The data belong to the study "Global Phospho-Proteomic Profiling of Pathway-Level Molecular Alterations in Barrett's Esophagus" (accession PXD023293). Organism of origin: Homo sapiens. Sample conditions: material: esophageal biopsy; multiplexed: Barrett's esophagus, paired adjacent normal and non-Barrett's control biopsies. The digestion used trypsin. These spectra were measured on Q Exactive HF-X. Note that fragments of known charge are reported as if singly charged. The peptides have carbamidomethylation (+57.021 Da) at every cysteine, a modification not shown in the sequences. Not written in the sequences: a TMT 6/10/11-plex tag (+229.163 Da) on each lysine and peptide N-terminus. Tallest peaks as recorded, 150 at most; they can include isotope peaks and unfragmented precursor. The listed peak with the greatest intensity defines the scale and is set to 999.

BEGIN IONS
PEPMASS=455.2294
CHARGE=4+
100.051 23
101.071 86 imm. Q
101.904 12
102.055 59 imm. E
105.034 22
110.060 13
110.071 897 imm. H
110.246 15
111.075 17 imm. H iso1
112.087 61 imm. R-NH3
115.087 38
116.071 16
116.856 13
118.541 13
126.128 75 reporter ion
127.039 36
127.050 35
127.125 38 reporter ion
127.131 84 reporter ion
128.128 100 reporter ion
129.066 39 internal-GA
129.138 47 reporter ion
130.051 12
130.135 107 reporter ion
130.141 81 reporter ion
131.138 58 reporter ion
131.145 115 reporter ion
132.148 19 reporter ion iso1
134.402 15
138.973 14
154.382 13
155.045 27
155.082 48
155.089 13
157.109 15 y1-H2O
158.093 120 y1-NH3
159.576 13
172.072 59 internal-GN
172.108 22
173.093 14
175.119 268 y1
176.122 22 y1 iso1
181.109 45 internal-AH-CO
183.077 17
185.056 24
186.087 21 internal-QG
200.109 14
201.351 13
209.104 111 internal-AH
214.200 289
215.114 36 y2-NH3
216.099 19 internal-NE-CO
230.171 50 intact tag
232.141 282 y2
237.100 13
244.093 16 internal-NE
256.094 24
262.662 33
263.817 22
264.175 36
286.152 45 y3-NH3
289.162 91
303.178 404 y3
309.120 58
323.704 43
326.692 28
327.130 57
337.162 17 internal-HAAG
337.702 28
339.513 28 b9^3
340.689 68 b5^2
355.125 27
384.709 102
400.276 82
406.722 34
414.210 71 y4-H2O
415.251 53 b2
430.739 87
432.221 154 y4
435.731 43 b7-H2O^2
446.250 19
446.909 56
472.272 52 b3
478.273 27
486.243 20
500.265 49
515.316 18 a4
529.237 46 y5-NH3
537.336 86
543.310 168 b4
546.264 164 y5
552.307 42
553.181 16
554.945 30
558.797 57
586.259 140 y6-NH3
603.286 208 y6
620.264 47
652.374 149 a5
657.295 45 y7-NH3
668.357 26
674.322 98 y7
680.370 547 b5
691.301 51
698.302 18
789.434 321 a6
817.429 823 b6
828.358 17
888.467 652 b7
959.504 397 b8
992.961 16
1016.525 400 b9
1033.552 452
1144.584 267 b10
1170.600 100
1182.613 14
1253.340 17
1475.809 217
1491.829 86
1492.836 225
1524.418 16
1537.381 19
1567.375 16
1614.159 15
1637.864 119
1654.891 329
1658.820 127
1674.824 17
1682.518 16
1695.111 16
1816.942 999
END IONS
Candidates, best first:
* GQGAHHAAGQAGNEAGR: 0.99
Monoisotopic mass: 1816.8880 Da
Precursor error: +0.3 ppm
Species: Homo sapiens
Order not shown by the fragments: G1-Q2